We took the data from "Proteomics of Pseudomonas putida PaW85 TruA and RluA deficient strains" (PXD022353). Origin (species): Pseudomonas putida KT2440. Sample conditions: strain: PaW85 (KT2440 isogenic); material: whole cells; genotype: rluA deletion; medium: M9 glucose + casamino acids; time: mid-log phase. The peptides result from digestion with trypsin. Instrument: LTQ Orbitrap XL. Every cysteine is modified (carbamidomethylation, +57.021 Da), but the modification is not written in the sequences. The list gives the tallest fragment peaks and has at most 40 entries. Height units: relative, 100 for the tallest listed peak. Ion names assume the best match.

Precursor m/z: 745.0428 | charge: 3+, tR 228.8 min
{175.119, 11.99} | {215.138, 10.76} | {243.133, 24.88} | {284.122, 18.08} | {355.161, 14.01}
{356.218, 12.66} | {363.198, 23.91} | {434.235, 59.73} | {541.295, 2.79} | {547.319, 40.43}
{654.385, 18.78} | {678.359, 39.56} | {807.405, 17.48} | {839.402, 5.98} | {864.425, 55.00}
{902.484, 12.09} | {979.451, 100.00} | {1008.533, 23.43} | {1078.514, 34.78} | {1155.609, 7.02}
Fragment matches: 175.12 -> y1, 215.14 -> a2, 243.13 -> b2, 284.12 -> int PAD, 355.16 -> int APAD, 356.22 -> b3, 363.20 -> y3, 434.24 -> y4, 547.32 -> y5, 654.39 -> b6, 678.36 -> y6, 807.41 -> y7, 864.43 -> y8, 979.45 -> y9, 1008.53 -> b10, 1078.51 -> y10, 1155.61 -> b11
Peptide call: LELLNAPADAFVDGEMIASTR
Est. probability: 0.99
Modified residues: none
Theoretical neutral mass: 2232.1096 Da
Precursor mass error: -1.4 ppm
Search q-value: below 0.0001
Source protein: AMP nucleosidase (PP_3662, Q88GQ6)